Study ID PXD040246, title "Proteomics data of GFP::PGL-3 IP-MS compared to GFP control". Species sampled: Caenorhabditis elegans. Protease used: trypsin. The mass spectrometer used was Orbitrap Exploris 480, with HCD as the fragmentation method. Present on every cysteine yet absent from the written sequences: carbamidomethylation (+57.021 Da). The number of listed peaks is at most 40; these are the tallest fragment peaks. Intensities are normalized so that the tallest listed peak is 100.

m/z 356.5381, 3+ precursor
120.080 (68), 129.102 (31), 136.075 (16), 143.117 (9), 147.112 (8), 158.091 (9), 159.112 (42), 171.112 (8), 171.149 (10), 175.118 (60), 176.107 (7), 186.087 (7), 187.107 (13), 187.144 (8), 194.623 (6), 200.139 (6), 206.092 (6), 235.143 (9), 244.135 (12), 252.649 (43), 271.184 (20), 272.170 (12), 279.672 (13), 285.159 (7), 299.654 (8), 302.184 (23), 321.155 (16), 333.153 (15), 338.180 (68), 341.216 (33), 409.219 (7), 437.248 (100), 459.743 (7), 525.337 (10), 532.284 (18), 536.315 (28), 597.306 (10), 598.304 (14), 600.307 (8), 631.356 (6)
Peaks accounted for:
175.118 → y1 +R
338.180 → y2 +Y
437.248 → y3 +V
536.315 → y4 +V
200.139 → b2 +AK
532.284 → b5 +QGF
631.356 → b6 +V
158.091 → y1-NH3
321.155 → y2-NH3
186.087 → int. QG
333.153 → int. QGF
120.080 → imm F
136.075 → imm Y
Possible sequences: {"AKQGFVVYR": "99%"}
PTMs: none
Error: +0.1 ppm
Intensity explained: 52%
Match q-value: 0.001
Source protein: Large ribosomal subunit protein eL15 (rpl-15, P91374)
Protein positions: 55-63
Observed mass: 1066.592 Da
Order not shown by the fragments: A1-K2, Q3-F5